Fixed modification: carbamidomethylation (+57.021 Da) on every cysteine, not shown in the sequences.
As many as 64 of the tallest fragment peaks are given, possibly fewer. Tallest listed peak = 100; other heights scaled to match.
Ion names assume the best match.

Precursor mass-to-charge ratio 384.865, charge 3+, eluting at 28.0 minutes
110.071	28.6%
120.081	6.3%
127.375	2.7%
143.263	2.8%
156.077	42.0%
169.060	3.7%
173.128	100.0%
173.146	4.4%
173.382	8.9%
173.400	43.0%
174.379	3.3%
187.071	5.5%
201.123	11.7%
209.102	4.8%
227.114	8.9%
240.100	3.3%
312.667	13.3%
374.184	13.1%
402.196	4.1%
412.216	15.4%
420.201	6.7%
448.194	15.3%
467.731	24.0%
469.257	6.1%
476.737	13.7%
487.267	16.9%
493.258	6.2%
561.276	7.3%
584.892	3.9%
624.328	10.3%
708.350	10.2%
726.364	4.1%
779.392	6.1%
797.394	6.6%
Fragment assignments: {"y1": 156.077, "y2": 227.114, "y3": 374.184, "y4": 487.267, "y5": 624.328, "y5++": 312.667, "y8++": 412.216, "y9++": 476.737, "b2": 201.123, "y2-H2O": 209.102, "y4-H2O": 469.257, "y9-H2O++": 467.731, "a2": 173.128, "internal EG-H2O": 169.060, "internal EG": 187.071, "Imm-H": 110.071, "Imm-F": 120.081}
Proposed peptide: SLEGAAHLFAH
Certainty: 99%
Modified residues: none
Chemical formula: C52H77N15O15
Theoretical neutral mass: 1151.5724 Da
Share of listed intensity explained: 70%
Protein match: Phosphate acyltransferase (plsX, A0A0D8FVR4)
Residues: 232-242
Species: Ferrimicrobium acidiphilum
Observed mass: 1151.573 Da
Order not fixed by the main ion series: S1-L2, G4-A6

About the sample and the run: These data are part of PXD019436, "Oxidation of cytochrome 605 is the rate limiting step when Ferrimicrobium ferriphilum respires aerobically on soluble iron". Sample origin: Ferrimicrobium acidiphilum DSM 19497. The sample: run type: fraction series; strain: DSM 19497; material: cells; fraction: basic reverse phase fraction 10. Digestion of the proteins employed trypsin. Spectra were recorded on Orbitrap Fusion using HCD fragmentation.